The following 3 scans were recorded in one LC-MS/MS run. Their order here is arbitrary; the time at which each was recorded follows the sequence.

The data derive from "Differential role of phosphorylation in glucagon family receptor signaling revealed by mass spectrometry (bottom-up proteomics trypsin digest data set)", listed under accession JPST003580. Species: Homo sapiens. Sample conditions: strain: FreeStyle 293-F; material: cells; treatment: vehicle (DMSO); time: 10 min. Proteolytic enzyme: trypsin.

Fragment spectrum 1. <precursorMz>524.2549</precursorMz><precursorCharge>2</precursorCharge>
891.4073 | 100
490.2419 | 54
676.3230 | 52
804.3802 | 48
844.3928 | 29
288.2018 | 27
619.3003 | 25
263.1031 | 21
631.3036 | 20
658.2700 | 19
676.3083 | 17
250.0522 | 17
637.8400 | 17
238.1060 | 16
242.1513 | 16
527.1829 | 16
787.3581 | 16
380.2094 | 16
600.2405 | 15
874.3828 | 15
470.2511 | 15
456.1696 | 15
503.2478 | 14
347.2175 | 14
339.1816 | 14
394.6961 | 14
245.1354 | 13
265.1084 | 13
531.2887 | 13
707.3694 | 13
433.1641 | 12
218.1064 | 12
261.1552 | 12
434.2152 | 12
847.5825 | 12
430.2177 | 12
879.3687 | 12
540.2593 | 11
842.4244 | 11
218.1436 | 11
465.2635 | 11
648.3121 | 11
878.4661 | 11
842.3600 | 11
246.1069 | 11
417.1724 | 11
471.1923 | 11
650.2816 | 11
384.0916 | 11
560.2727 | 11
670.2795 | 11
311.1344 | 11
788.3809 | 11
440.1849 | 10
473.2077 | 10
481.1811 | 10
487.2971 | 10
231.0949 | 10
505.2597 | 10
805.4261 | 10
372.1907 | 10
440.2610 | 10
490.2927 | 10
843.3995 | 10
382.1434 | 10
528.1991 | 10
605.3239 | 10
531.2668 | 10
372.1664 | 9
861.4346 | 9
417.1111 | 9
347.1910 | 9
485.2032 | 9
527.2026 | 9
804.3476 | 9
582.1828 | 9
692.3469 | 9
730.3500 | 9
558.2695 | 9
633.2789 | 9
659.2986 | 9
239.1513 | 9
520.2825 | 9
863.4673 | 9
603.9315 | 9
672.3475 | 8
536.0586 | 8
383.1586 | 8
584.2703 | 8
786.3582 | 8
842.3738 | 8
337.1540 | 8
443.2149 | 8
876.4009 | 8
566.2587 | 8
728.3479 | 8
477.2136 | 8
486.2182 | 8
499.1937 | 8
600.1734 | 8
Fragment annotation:
490.24,y3
676.32,y4
804.38,y5
891.41,y6
372.19,b3
558.27,b4
659.30,y4-NH3
787.36,y5-NH3
874.38,y6-NH3
540.26,b4-H2O
Peptide: [Carbamidomethyl]-VSQWWER
Match confidence: 0.85
Could also be: nothing close
RT: 38.9 min

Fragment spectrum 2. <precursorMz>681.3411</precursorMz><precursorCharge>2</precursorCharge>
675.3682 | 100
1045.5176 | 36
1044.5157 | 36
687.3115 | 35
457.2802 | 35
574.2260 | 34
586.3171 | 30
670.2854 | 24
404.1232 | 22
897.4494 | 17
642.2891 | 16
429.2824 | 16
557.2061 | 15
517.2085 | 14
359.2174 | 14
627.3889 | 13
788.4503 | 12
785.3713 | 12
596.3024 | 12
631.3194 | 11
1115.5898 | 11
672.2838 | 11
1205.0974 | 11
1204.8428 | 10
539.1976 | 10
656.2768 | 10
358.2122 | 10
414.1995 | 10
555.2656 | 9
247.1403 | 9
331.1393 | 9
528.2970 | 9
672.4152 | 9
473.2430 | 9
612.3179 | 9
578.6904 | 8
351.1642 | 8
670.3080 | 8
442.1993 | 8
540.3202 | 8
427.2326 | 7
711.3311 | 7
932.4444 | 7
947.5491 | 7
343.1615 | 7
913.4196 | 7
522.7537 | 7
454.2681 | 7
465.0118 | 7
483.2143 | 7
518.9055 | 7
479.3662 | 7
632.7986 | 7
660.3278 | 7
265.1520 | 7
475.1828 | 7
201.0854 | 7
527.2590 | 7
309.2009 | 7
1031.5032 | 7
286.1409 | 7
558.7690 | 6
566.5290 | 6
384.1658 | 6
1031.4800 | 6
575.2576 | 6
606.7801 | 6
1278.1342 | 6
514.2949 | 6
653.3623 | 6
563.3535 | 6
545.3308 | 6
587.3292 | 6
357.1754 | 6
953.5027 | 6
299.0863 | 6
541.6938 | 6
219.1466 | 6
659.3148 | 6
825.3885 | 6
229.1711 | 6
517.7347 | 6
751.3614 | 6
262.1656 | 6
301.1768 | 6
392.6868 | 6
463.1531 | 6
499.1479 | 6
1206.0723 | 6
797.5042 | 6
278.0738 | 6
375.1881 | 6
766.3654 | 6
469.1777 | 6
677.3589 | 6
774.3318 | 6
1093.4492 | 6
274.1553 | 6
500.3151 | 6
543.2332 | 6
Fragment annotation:
675.37,y6
788.45,y7
286.14,b3
414.20,b4
574.23,b5
687.31,b6
897.45,b8
1044.52,b9
201.09,y2-H2O
557.21,b5-NH3
670.29,b6-NH3
766.37,b7-H2O
659.31,a6
357.18,int(IDQ)
358.21,int(PLF)
404.12,int(DQC[Carbamidomethyl])
457.28,int(PLFV)
517.21,int(IDQC[Carbamidomethyl])
1045.52,b9 isotope
Peptide: GIDQC[Carbamidomethyl]IPLFVEA
Match confidence: 0.99
Could also be: nothing close
RT: 67.4 min

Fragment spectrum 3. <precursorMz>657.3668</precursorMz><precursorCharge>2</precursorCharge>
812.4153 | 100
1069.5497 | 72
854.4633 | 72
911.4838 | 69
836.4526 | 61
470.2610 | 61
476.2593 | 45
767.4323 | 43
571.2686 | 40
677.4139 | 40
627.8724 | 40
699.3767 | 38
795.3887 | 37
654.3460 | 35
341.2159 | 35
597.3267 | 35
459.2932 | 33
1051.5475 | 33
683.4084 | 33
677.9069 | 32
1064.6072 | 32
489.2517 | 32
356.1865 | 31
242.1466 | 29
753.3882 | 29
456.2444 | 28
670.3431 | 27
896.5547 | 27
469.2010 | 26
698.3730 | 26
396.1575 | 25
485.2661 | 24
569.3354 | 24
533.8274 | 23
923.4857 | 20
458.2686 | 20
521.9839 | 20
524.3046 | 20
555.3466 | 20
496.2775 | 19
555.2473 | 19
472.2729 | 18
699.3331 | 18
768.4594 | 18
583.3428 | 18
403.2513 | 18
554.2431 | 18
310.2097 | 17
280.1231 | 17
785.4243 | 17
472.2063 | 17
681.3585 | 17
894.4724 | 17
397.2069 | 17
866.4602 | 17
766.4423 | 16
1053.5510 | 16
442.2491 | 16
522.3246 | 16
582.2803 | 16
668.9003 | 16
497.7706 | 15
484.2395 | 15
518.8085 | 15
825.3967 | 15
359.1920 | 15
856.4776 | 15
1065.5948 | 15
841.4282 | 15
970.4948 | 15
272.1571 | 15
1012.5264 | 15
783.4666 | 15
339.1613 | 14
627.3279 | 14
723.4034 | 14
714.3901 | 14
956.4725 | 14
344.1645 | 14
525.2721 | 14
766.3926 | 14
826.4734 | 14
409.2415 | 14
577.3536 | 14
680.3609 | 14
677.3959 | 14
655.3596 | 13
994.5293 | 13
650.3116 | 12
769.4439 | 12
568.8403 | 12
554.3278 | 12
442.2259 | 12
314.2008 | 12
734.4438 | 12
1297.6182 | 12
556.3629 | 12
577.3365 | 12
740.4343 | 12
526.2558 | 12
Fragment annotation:
403.25,y4
242.15,b2
341.22,b3
470.26,b4
583.34,b5
698.37,b6
812.42,b7
911.48,b8
1012.53,b9
1069.55,b10
826.47,y8-H2O
680.36,b6-H2O
681.36,b6-NH3
795.39,b7-NH3
894.47,b8-NH3
994.53,b9-H2O
1051.55,b10-H2O
555.35,a5
272.16,int(TGL)
442.23,int(LDNV)
Peptide: LQVELDNVTGLL
Match confidence: 0.99
Could also be: nothing close
RT: 68.5 min